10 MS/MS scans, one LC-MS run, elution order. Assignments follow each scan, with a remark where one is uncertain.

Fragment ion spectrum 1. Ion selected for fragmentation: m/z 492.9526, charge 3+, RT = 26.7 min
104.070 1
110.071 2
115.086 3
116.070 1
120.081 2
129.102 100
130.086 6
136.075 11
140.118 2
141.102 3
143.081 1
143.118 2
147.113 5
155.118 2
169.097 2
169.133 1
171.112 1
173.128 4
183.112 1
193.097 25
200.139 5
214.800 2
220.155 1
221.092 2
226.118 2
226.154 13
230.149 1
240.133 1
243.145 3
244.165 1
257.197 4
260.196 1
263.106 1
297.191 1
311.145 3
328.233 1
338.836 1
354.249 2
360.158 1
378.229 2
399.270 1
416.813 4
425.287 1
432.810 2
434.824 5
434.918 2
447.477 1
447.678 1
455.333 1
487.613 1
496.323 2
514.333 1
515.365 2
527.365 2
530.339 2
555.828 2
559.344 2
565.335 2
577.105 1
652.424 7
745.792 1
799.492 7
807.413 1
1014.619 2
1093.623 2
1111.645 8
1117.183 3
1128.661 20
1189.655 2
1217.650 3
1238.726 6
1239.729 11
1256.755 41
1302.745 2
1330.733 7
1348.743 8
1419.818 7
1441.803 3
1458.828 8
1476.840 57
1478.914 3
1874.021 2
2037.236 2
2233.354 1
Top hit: GYKNSKFHRVIK
Reliability: 0.99
Peak identities:
ion	m/z
y1	147.113
y2	260.196
y4	515.365
y5	652.424
y6	799.492
y8	1014.619
y9	1128.661
y10	1256.755
y11	1419.818
b2	221.092
b10	1217.650
b11	1330.733
y1-18	129.102
y1-17	130.086
y9-18^2	555.828
y10-17	1239.729
b7-18	807.413
a2	193.097
a10	1189.655
a11	1302.745
prec	1476.840
imm H	110.071
imm F	120.081
imm Y	136.075

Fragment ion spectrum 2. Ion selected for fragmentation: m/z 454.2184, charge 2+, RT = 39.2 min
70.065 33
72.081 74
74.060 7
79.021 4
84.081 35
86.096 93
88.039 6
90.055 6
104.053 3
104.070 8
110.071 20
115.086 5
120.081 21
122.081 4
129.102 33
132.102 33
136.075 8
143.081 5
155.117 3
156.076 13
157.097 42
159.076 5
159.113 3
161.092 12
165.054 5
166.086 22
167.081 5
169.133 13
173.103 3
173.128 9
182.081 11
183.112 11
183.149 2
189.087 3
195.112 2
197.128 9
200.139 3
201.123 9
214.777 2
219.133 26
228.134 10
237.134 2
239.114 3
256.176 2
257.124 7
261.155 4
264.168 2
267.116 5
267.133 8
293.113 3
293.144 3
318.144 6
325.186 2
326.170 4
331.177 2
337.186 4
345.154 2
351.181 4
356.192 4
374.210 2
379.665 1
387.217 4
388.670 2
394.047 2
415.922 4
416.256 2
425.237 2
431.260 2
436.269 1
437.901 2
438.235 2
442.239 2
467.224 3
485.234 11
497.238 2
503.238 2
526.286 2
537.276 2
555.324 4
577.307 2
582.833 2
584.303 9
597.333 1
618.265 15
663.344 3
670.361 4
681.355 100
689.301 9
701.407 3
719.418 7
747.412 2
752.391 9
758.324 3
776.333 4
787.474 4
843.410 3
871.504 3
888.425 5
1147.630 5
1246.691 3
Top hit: SARGMDASL
Reliability: 0.85
Peak identities:
ion	m/z
y1	132.102
y2	219.133
b2	159.076
b5	503.238
b6	618.265
b7	689.301
b7^2	345.154
b8	776.333
b8^2	388.670
y2-18	201.123
b8-18	758.324
b8-18^2	379.665
imm L/I	86.096
imm D	88.039
imm M	104.053

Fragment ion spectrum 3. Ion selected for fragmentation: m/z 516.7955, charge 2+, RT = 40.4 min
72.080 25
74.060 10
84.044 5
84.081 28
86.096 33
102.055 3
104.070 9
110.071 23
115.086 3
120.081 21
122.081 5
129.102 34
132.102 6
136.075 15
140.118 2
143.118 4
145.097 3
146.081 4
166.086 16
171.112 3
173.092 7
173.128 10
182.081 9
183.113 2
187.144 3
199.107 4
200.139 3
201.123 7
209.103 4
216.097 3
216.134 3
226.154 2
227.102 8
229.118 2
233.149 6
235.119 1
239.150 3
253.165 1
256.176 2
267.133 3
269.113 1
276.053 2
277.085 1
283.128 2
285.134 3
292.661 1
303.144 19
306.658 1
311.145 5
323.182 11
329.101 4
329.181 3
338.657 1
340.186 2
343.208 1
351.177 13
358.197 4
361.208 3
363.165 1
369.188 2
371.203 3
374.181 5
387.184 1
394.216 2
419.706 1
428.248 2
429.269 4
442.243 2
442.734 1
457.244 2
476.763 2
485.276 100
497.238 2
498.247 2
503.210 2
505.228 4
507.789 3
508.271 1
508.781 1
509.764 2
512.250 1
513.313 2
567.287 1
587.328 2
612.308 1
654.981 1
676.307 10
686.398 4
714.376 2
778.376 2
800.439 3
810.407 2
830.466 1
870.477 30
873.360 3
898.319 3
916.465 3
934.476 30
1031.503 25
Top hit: KSKGWVNTL
Reliability: 0.80
Peak identities:
ion	m/z
y1	132.102
y2	233.149
b2	216.134
b5	587.328
b6	686.398
b7	800.439
y3-18	329.181
y4-18	428.248
b2-17	199.107
b8-18^2	442.243
b8-17^2	442.734
prec-18^2	507.789
imm V	72.080
imm T	74.060
imm K-17	84.081
imm L/I	86.096

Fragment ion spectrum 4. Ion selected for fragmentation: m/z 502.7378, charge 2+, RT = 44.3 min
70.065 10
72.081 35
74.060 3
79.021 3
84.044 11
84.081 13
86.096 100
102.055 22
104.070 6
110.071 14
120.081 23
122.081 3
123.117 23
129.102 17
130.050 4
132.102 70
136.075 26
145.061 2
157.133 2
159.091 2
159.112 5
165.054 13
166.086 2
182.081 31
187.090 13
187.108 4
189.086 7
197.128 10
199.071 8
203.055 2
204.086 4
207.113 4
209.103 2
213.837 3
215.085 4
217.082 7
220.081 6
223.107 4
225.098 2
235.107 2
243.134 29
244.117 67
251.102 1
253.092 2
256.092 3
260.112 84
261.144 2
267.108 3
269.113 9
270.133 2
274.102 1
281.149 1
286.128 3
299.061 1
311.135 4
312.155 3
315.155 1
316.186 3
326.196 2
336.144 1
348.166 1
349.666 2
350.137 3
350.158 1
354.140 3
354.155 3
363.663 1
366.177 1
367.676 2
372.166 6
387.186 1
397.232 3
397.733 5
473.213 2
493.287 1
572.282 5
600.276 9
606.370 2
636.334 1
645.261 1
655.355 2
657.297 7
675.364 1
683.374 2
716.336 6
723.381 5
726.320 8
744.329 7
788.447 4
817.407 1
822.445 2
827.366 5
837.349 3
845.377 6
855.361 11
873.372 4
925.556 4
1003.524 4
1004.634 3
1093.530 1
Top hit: FSHEVGSEL
Reliability: 0.95
Peak identities:
ion	m/z
y1	132.102
y2	261.144
b2	235.107
b3	372.166
b5	600.276
b6	657.297
b7	744.329
b8	873.372
y2-18	243.134
y4-18	387.186
b3-18	354.155
b7-18	726.320
b7-18^2	363.663
b8-18	855.361
a2	207.113
a5	572.282
a7	716.336
a8	845.377
int. GSE-18	256.092
int. GSE	274.102
int. HEV-18	348.166
int. SHE	354.140
int. HEV	366.177
imm V	72.081
imm E-18	84.044
imm L/I	86.096
imm E	102.055
imm H	110.071
imm F	120.081

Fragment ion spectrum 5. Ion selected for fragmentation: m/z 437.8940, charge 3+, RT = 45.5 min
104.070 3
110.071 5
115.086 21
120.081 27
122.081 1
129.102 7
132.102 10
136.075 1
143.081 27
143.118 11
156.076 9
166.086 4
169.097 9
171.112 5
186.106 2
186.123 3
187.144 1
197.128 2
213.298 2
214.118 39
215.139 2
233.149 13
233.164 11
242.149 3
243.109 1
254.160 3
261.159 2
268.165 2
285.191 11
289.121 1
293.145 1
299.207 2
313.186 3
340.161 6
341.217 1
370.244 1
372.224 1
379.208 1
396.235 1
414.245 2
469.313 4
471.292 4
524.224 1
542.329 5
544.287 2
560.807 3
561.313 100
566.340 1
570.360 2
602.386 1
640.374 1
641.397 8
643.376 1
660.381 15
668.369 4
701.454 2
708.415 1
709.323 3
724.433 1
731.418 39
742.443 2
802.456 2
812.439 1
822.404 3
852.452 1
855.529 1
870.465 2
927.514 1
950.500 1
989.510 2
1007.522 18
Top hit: unknown
Seems to contain ions of: AAAVPRAAF, charge 2, m/z 437.25; its peaks: b2 143.081, y1 166.086, b3 214.118, b4 313.186, y5 561.313, b6 566.340, y6 660.381, b8 708.415, y7 731.418, y8 802.456

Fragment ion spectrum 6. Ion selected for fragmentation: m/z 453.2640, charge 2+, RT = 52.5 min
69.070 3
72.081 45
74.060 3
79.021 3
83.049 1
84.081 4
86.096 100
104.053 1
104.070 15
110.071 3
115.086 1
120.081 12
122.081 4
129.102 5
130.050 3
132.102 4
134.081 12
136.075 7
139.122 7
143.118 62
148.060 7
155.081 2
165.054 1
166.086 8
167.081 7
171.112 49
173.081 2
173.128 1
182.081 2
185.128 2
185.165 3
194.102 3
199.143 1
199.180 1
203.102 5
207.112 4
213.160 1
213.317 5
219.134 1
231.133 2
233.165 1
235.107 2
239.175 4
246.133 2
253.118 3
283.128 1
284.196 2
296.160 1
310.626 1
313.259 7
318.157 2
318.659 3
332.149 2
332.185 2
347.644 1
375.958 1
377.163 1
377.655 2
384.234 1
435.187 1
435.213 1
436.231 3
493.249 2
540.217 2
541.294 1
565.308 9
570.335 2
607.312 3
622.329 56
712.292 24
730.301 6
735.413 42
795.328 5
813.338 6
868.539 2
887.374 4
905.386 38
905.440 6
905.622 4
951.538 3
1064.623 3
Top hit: AVIGGRVSF
Reliability: 0.75
Peak identities:
ion	m/z
y1	166.086
y2	253.118
y5	565.308
y6	622.329
y7	735.413
b2	171.112
b3	284.196
y2-18	235.107
y4-17^2	246.133
a2	143.118
int. VI-28	185.165
int. VI	213.160
int. IGGR	384.234
imm V	72.081
imm L/I	86.096
imm F	120.081

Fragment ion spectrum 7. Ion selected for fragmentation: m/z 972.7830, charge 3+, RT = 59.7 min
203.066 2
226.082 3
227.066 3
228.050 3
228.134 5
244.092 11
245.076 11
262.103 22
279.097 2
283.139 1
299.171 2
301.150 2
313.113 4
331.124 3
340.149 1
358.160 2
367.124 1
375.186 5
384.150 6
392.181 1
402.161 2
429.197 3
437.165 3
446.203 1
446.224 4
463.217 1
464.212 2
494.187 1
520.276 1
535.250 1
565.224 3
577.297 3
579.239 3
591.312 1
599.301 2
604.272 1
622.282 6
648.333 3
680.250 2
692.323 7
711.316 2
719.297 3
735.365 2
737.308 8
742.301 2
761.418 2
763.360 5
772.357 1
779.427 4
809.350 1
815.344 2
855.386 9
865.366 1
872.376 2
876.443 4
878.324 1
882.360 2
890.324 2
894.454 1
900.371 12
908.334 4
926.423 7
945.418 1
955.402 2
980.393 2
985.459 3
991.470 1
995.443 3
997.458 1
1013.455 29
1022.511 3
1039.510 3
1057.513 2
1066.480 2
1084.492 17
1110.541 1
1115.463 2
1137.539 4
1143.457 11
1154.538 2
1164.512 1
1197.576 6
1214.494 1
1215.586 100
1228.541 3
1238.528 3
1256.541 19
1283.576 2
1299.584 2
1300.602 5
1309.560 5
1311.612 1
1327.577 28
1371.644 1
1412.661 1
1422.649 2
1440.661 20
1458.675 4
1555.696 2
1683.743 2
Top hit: no reliable match

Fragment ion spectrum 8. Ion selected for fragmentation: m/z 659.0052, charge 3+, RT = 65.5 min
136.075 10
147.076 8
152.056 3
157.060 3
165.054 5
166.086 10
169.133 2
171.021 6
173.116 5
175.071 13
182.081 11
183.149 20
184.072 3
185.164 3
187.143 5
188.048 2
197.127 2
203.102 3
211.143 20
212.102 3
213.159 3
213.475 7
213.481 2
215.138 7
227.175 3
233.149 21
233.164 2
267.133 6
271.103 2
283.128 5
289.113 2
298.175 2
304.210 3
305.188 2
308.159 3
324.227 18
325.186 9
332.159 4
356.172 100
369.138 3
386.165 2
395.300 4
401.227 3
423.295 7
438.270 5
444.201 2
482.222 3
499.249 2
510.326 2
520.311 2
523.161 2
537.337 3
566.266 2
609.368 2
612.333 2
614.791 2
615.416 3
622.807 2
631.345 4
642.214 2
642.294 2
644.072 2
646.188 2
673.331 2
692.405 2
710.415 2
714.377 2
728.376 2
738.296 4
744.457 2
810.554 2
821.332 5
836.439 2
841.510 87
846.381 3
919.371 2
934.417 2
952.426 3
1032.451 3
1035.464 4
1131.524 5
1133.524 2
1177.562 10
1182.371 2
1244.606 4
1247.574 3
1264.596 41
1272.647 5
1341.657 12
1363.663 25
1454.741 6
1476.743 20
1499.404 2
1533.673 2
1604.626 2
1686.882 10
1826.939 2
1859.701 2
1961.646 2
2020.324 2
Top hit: SSPGLGLINSMVKSPMTQAG
Reliability: 0.35
Peak identities:
ion	m/z
y2	147.076
y13	1363.663
y14	1476.743
b2	175.071
b6	499.249
b7	612.333
y13-18^2	673.331
b2-18	157.060

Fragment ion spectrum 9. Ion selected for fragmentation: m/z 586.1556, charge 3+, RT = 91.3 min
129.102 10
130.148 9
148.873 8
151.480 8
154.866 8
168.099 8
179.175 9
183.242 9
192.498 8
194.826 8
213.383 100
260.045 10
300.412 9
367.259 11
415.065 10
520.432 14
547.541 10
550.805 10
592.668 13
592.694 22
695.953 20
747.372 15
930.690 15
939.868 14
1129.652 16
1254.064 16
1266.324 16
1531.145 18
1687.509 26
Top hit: unknown

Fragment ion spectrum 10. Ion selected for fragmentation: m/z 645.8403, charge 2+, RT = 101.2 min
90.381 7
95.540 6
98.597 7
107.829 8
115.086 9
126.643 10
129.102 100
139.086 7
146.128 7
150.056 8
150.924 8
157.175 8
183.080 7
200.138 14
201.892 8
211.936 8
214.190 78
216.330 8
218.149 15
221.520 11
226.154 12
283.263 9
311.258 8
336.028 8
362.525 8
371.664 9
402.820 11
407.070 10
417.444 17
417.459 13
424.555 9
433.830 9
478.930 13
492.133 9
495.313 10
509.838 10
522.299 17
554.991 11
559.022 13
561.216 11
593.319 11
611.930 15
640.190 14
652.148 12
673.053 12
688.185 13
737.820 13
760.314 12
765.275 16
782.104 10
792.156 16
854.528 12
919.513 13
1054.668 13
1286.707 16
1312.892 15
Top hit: no reliable match

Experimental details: Species listed for the study: Homo sapiens and Human immunodeficiency virus 1. The study examines how HLA-C*12:02-restricted CD8+ T cells select an HIV-1 Pol escape mutant (PolV472A) and how KIR2DL2+ NK cells recognise cells infected with it. HLA class I immunopeptidomes were profiled from CD4.221-C*12:02 cells infected with wild-type NL4-3 or the PolV472A mutant virus, each sample split into odd and even HPLC fraction pools. HLA class I-peptide complexes immunoprecipitated with W6/32 from infected cells, acid-eluted, RP-HPLC pre-fractionated into odd/even pools; nanoLC C18 60 min gradient, Q Exactive HF-X DDA, HCD. Recorded for this sample: strain: CD4.221-C*12:02; material: B lymphoblastoid cells; treatment: HIV-1 NL4-3 infection; genotype: virus wild type; time: 3 days post infection; extract: HLA class I peptides (W6/32 immunoprecipitation); fraction: odd fraction pool. No enzymatic digestion preceded the measurement of these peptides.